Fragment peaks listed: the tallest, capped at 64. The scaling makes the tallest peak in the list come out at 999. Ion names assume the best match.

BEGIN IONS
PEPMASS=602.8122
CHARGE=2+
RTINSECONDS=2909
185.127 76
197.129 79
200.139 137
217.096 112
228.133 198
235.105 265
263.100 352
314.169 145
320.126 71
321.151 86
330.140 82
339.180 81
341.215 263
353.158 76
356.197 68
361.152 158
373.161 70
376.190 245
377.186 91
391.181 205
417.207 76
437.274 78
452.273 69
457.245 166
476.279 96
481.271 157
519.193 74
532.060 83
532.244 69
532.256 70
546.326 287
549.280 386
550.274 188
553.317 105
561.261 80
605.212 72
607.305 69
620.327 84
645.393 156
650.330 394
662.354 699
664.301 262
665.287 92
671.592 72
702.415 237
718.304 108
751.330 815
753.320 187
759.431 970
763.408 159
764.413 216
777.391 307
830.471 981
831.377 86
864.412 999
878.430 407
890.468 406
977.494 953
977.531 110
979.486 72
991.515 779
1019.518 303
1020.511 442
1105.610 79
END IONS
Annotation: 200.139 a(2), 228.133 b(2), 341.215 b(3), 361.152 int. LSC[+57.0215], 391.181 y(3), 664.301 y(5), 751.330 y(6), 864.412 y(7), 977.494 y(8)
Candidate: [+57.0215]-GLLLSC[+57.0215]IEDK, 55%

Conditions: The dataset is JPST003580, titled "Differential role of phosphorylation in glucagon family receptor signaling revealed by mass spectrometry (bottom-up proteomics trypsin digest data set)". Sample: Homo sapiens. For digestion, trypsin was used.